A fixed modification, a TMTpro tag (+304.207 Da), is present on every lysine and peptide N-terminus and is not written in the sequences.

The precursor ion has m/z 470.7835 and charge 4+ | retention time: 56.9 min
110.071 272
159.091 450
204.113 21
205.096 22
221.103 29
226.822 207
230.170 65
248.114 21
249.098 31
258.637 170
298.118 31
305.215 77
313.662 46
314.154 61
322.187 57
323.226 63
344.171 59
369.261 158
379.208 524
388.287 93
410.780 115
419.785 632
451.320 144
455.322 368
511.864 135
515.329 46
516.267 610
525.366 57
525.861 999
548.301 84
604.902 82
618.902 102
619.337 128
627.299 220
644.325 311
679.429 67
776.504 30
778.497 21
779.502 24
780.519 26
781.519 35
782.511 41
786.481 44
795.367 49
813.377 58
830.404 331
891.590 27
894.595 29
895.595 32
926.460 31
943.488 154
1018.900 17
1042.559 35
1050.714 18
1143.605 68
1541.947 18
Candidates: {"KTVIWQHGFR": 0.99}
Modifications: only the fixed ones
Chemical formula: C76[13C]14H140N20[15N]4O19
Calculated monoisotopic mass: 1879.1078 Da
Bonds covered: 8 of 9
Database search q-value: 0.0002
Precursor neutral mass: 1879.105 Da
Stretches of unproven order: F9-R10
What each peak is: imm(H) 110.07, imm(W) 159.09, internal-GF 205.10, y4++ 258.64, whole tag 305.22, y5-NH3++ 314.15, y2 322.19, b1++ 369.26, y3 379.21, b2-H2O++ 410.78, b2++ 419.79, y4 516.27, b4++ 525.86, b5++ 618.90, y5-NH3 627.30, y5 644.33, y6-NH3 813.38, y6 830.40, y7-NH3 926.46, y7 943.49, y8 1042.56, b4 1050.71, y9 1143.61

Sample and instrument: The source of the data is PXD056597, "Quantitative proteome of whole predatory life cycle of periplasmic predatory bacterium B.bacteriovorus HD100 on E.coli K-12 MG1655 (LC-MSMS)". Organism: Bdellovibrio bacteriovorus HD100. Sample details: strain: HD100 and K-12 MG1655; material: cell pellet; genotype: wild type; medium: Ca/HEPES buffer. Enzyme: trypsin. The peptides were measured on Orbitrap Fusion Lumos.